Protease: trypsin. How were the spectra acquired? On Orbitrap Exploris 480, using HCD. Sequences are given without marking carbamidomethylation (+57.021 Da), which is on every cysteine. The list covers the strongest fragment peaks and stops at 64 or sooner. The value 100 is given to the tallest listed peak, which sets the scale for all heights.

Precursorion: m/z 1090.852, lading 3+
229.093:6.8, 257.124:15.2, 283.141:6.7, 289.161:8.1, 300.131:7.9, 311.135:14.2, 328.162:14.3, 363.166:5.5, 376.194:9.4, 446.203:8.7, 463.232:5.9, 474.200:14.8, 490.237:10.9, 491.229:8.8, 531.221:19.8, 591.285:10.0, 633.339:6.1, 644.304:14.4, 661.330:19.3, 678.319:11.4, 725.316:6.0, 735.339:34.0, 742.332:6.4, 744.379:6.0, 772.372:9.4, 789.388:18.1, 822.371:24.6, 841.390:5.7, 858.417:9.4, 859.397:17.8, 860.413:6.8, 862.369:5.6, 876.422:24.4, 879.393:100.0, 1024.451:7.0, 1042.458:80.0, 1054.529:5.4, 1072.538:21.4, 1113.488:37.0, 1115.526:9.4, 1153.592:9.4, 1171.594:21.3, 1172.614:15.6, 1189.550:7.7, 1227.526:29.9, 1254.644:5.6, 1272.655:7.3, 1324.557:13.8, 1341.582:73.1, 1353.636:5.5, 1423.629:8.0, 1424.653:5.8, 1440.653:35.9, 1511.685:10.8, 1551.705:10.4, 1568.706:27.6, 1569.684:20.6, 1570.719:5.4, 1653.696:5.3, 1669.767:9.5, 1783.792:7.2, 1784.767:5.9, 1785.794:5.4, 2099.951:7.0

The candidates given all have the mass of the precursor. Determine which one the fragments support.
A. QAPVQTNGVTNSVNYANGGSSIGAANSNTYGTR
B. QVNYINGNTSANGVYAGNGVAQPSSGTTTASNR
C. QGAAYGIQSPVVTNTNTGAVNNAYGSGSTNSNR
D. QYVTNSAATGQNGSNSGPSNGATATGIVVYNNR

Chosen: C (QGAAYGIQSPVVTNTNTGAVNNAYGSGSTNSNR).

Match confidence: almost certain
Fragment assignments: 289.161 -> y2, 376.194 -> y3, 490.237 -> y4, 591.285 -> y5, 678.319 -> y6, 735.339 -> y7, 822.371 -> y8, 879.393 -> y9, 1042.458 -> y10, 1113.488 -> y11, 1227.526 -> y12, 1341.582 -> y13, 1440.653 -> y14, 1511.685 -> y15, 1568.706 -> y16, 1669.767 -> y17, 1783.792 -> y18, 2099.951 -> y21, 257.124 -> b3, 328.162 -> b4, 491.229 -> b5, 661.330 -> b7, 789.388 -> b8, 876.422 -> b9, 1072.538 -> b11, 1272.655 -> b13, 862.369 -> y9-NH3, 1024.451 -> y10-H2O, 1324.557 -> y13-NH3, 1423.629 -> y14-NH3, 1189.550 -> y24-NH3++, 1353.636 -> y27-NH3++, 311.135 -> b4-NH3, 474.200 -> b5-NH3, 531.221 -> b6-NH3, 644.304 -> b7-NH3, 772.372 -> b8-NH3, 858.417 -> b9-H2O, 859.397 -> b9-NH3, 1054.529 -> b11-H2O, 1153.592 -> b12-H2O, 1254.644 -> b13-H2O, 463.232 -> a5, 633.339 -> a7, 229.093 -> internal NN, 300.131 -> internal NNA, 363.166 -> internal GAAY